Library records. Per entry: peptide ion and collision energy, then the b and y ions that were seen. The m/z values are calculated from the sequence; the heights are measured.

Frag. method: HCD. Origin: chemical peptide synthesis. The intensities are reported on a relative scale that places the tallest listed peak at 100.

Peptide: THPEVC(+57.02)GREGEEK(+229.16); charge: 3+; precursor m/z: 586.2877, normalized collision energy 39
239.1139: 37 <b2>; 376.2757: 12 <y1>; 505.3183: 3 <y2>; 517.2774: 1 <y7(2+)>; 597.2927: 4 <y8(2+)>
646.8270: 12 <y9(2+)>; 691.3824: 3 <y4>; 711.3483: 7 <y10(2+)>; 759.8746: 100 <y11(2+)>; 820.4250: 2 <y5>

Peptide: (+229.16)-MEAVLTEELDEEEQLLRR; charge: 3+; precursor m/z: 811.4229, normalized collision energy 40
175.1190: 78 <y1>; 331.2201: 6 <y2>; 361.2107: 17 <b1>; 407.7483: 13 <y6(2+)>; 444.3041: 3 <y3>
472.2696: 9 <y7(2+)>; 490.2533: 43 <b2>; 536.7909: 27 <y8(2+)>; 561.2904: 81 <b3>; 650.8464: 8 <y10(2+)>
660.3588: 100 <b4>; 685.4468: 5 <y5>; 715.3677: 6 <y11(2+)>; 773.4429: 38 <b5>; 814.4894: 8 <y6>
874.4905: 17 <b6>; 1003.5331: 12 <b7>; 1072.5746: 7 <y8>; 1129.5748: 5 <b17(2+)>; 1132.5757: 10 <b8>

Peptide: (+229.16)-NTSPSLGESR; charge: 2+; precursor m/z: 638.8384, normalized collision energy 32
175.1190: 30 <y1>; 262.1510: 100 <y2>; 344.2131: 25 <b1>; 445.2608: 18 <b2>; 448.2150: 6 <y4>
532.2928: 32 <b3>; 561.2991: 5 <y5>; 716.3776: 19 <b5>; 745.3839: 26 <y7>; 829.4617: 21 <b6>
832.4159: 18 <y8>; 886.4832: 17 <b7>; 933.4636: 21 <y9>; 1015.5258: 74 <b8>; 1102.5577: 17 <b9>

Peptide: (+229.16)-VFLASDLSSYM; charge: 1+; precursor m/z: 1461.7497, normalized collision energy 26
329.2386: 22 <b1>; 476.3070: 26 <b2>; 589.3911: 41 <b3>; 660.4282: 54 <b4>; 747.4603: 33 <b5>
862.4872: 100 <b6>; 975.5712: 69 <b7>; 1062.6033: 54 <b8>; 1149.6353: 33 <b9>; 1312.6986: 24 <b10>